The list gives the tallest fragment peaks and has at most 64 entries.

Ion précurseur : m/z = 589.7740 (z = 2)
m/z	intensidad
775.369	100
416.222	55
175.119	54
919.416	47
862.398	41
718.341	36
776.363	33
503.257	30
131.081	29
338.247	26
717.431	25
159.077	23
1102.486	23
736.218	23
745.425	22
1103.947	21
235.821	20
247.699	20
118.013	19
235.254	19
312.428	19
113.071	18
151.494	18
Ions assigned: 175.119 is y1 | 416.222 is y4 | 503.257 is y5 | 718.341 is y8 | 775.369 is y9 | 862.398 is y10 | 919.416 is y11 | 159.077 is b2 | 131.081 is a2
Putative peptide: GTTGSGGSASPGSR
Certainty: 99%
Calculated monoisotopic mass: 1177.5323 Da
Precursor mass error: +0.9 ppm
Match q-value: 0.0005
Measured neutral mass: 1177.533 Da
Residues whose order the peaks leave open: G1-T2, G7-A9, P11-S13

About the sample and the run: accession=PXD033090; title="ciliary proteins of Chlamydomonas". The sample was taken from Chlamydomonas reinhardtii. Experimental condition: strain: 21gr (CC-1690, mt+); genotype: wild type; material: cilia. Peptides were generated by digestion with trypsin. Measured on Q Exactive HF (HCD).